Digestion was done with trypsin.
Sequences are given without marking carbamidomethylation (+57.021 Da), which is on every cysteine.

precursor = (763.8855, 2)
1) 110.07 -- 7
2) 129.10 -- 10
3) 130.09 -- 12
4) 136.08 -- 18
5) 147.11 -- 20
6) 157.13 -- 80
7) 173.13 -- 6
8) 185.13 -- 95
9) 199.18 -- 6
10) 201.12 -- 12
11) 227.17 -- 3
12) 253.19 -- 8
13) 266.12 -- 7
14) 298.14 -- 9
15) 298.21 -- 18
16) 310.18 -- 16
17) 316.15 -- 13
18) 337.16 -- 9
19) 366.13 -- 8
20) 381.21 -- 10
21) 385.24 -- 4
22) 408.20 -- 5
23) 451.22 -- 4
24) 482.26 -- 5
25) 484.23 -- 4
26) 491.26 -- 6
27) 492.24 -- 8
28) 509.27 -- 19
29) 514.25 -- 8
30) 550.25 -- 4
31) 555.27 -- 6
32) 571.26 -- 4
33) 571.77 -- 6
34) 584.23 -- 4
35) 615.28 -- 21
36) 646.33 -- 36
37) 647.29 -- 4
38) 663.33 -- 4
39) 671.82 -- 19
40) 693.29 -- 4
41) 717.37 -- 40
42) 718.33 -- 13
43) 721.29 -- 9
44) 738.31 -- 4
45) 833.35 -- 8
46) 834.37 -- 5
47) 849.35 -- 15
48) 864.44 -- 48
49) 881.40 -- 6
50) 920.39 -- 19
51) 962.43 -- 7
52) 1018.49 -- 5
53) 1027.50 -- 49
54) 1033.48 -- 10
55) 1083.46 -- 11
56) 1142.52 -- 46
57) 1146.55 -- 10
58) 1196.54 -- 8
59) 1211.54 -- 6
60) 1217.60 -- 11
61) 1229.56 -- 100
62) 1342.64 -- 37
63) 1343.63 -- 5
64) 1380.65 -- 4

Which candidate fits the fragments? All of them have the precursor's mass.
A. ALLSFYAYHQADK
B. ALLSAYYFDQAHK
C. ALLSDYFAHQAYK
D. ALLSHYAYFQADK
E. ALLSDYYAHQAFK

The peptide is ALLSDYFAHQAYK (C). Per candidate, the matched b and y ions number 11 for A, 11 for B, 23 for C, 11 for D and 15 for E.

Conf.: firm
Assigned peaks: immonium H at 110.07, y1-H2O at 129.10, y1-NH3 at 130.09, immonium Y at 136.08, y1 at 147.11, a2 at 157.13, int(LS-CO) at 173.13, b2 at 185.13, int(LL-CO) at 199.18, int(LS) at 201.12, int(LL) at 227.17, int(HQ) at 266.12, int(LSD-H2O) at 298.14, b3 at 298.21, y2 at 310.18, int(LSD) at 316.15, int(AHQ) at 337.16, int(SDY) at 366.13, y3 at 381.21, b4 at 385.24, int(AHQA) at 408.20, b5-H2O at 482.26, int(FAHQ) at 484.23, y4-H2O at 491.26, y4-NH3 at 492.24, y4 at 509.27, y8++ at 514.25, y9++ at 571.77, y10++ at 615.28, y5 at 646.33, b6 at 663.33, y11++ at 671.82, y6 at 717.37, y7 at 864.44, b9 at 1018.49, y8 at 1027.50, y9 at 1142.52, b10 at 1146.55, y10-H2O at 1211.54, b11 at 1217.60, y10 at 1229.56, y11 at 1342.64, b12 at 1380.65